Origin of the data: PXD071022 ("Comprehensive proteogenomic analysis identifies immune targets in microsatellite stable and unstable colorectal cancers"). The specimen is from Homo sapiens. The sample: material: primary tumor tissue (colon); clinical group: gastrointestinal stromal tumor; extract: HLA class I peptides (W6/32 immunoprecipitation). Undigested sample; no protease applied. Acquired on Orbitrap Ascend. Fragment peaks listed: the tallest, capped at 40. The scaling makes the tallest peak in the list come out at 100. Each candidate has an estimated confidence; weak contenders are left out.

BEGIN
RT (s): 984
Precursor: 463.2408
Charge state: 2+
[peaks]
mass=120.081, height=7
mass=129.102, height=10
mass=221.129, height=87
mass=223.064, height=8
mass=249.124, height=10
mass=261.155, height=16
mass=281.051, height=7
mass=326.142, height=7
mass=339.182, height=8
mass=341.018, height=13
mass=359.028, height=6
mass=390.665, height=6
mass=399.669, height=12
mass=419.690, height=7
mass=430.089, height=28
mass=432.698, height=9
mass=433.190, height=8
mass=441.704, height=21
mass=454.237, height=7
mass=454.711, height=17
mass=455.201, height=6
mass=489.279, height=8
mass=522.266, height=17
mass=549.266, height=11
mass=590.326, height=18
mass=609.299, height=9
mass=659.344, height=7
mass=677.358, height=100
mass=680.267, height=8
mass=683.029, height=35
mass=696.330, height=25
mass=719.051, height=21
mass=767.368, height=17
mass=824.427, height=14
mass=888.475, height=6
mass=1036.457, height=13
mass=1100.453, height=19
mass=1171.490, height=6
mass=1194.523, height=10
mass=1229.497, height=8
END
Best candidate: TFSTGERK - confident
Modified residues: none
Molecular formula: C39H64N12O14
Monoisotopic mass: 924.4665 Da
Matched intensity: 42%
Bonds covered: 4 of 7
Source protein: Exosome complex component RRP41 (EXOSC4, Q9NPD3)
Measured neutral mass: 924.467 Da
Residues whose order the peaks leave open: G5-K8
Peaks accounted for: F immonium 120.081, y1-H2O 129.102, a2 221.129, b2 249.124, y6++ 339.182, precursor-H2O++ 454.237, y4 489.279, y5 590.326, y6-H2O 659.344, y6 677.358, y7 824.427